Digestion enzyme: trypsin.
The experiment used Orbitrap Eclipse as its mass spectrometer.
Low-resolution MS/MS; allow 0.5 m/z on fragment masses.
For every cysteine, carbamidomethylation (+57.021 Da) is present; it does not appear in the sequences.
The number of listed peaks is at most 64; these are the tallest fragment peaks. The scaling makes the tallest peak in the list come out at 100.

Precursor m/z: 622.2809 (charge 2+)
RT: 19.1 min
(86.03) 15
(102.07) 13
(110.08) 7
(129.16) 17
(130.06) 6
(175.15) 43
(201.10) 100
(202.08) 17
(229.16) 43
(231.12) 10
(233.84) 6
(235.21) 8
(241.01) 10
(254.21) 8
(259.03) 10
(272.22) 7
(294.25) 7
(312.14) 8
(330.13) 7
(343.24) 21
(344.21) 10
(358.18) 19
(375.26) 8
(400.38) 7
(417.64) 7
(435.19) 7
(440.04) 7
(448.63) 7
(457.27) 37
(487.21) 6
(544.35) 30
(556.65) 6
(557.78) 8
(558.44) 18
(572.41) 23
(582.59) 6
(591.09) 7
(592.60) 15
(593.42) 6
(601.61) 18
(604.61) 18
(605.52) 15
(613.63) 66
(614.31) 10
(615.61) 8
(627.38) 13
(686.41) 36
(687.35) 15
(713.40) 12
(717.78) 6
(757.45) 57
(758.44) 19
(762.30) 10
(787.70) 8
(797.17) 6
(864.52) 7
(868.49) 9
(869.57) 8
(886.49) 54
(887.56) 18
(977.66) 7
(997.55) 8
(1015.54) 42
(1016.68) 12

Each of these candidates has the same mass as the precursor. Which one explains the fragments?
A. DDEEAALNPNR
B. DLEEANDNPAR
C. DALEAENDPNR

It's B: DLEEANDNPAR. Totals of matched b and y ions: 3 for A, 13 for B and 2 for C.

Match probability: 0.99
Matched peaks:
201.10: a2
613.63: parent-H2O++
757.45: y7
886.49: y8
229.16: b2
175.15: y1
1015.54: y9
457.27: y4
686.41: y6
572.41: y5
343.24: y3
758.44: y7 iso1
358.18: b3
887.56: y8 iso1
558.44: b5
86.03: Imm-L/I
687.35: y6 iso1
1016.68: y9 iso1
868.49: y8-H2O
997.55: y9-H2O
330.13: a3
487.21: b4